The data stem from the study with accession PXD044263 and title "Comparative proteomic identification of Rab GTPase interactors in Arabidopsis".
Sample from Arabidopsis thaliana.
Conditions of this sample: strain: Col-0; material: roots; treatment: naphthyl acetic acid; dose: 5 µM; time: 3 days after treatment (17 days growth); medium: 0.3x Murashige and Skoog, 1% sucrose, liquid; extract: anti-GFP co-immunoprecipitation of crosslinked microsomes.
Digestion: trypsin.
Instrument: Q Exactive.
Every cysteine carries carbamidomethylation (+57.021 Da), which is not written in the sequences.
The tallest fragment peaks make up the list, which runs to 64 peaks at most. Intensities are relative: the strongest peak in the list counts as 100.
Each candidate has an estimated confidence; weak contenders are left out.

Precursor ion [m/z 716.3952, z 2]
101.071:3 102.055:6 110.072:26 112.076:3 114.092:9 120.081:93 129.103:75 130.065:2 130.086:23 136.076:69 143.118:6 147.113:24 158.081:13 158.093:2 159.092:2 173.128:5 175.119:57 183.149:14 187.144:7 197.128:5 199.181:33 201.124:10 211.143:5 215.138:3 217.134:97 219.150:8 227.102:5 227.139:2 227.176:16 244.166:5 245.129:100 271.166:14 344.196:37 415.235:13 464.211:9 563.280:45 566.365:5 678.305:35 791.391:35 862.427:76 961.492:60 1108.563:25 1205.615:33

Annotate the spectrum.
175.119 -> y1 +R; 464.211 -> y4 +SSD; 563.280 -> y5 +V; 678.305 -> y6 +D; 791.391 -> y7 +L; 862.427 -> y8 +A; 961.492 -> y9 +V; 1108.563 -> y10 +F; 1205.615 -> y11 +P; 227.176 -> b2 +LI; 158.093 -> y1-NH3; 199.181 -> a2; 183.149 -> IP-CO internal; 211.143 -> IP internal; 217.134 -> PF-CO internal; 245.129 -> PF internal; 344.196 -> PFV internal; 415.235 -> PFVA internal; 120.081 -> immonium F

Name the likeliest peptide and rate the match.
  LIPFVALDVSSDR, 0.99